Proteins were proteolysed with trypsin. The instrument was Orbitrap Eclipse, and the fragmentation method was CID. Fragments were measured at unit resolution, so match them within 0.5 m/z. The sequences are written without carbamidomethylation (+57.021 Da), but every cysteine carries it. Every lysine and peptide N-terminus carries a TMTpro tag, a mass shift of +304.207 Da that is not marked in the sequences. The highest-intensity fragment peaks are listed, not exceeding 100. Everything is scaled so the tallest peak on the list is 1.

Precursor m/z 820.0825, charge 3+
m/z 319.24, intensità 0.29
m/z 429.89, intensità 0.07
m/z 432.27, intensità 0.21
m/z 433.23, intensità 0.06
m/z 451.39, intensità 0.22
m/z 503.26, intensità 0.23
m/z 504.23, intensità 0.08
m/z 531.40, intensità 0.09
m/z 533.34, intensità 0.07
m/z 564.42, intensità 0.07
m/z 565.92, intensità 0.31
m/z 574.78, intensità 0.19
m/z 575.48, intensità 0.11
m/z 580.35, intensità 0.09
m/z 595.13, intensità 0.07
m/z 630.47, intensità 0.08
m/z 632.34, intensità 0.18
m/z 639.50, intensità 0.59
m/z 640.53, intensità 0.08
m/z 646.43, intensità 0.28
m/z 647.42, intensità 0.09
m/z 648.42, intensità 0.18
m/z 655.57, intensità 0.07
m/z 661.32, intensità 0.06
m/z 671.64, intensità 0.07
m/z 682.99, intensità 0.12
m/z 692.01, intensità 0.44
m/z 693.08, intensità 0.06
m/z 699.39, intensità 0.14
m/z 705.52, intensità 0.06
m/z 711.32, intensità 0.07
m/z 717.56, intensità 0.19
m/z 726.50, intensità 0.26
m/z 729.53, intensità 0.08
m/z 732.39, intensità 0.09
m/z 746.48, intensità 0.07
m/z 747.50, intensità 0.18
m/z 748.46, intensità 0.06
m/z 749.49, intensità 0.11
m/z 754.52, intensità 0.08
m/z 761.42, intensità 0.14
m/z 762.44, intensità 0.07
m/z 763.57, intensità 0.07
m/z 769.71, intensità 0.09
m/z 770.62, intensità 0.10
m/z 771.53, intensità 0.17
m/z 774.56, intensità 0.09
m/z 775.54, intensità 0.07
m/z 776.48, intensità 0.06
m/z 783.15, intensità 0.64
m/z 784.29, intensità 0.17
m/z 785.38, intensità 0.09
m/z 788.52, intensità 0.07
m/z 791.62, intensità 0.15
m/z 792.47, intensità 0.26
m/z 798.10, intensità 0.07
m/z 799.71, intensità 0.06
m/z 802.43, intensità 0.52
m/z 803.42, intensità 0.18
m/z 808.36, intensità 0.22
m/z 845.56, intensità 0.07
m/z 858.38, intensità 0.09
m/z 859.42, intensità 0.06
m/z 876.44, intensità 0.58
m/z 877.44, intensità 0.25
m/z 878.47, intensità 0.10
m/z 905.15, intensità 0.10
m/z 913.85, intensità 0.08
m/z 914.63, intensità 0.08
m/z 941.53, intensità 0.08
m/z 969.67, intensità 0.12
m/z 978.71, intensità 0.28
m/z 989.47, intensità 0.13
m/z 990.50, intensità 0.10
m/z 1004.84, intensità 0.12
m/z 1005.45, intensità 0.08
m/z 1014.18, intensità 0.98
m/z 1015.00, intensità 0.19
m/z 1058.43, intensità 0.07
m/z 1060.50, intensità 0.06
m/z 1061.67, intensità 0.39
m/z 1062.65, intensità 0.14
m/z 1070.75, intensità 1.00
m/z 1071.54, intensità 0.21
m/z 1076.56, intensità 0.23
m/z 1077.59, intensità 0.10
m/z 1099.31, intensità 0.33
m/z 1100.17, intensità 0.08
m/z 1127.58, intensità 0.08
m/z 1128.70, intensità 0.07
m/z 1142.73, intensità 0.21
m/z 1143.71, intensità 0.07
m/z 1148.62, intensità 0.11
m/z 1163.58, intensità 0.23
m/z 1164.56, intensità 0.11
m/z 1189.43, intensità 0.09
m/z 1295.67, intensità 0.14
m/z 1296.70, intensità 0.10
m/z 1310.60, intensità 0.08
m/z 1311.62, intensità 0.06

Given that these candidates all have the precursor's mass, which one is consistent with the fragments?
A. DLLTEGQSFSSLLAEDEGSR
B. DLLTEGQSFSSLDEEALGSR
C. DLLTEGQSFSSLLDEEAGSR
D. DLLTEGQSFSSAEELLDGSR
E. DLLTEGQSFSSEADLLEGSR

(B)
Matched b and y ions by option: 17 for A, 20 for B, 17 for C, 16 for D and 16 for E.

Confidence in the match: firm
Annotated peaks:
* 319.24 = y(3)
* 432.27 = y(4)
* 503.26 = y(5)
* 632.34 = y(6)
* 761.42 = y(7)
* 876.44 = y(8)
* 989.47 = y(9)
* 1076.56 = y(10)
* 1163.58 = y(11)
* 1310.60 = y(12)
* 699.39 = y(13)^2
* 763.57 = y(14)^2
* 533.34 = b(2)
* 646.43 = b(3)
* 747.50 = b(4)
* 1148.62 = b(8)
* 1295.67 = b(9)
* 692.01 = b(10)^2
* 978.71 = b(15)^2
* 1014.18 = b(16)^2
* 1070.75 = b(17)^2
* 1099.31 = b(18)^2
* 1142.73 = b(19)^2
* 858.38 = y(8)-H2O
* 754.52 = y(14)-H2O^2
* 729.53 = b(4)-H2O
* 682.99 = b(10)-H2O^2
* 726.50 = b(11)-H2O^2
* 905.15 = b(14)-H2O^2
* 969.67 = b(15)-H2O^2
* 783.15 = b(12)-H2O^2 or y(15)-H2O^2
* 1061.67 = b(7) or b(17)-H2O^2
* 433.23 = y(4) iso1
* 504.23 = y(5) iso1
* 647.42 = b(3) iso1
* 748.46 = b(4) iso1
* 762.44 = y(7) iso1
* 877.44 = y(8) iso1
* 990.50 = y(9) iso1
* 1077.59 = y(10) iso1
* 1164.56 = y(11) iso1
* 1296.70 = b(9) iso1
* 1311.62 = y(12) iso1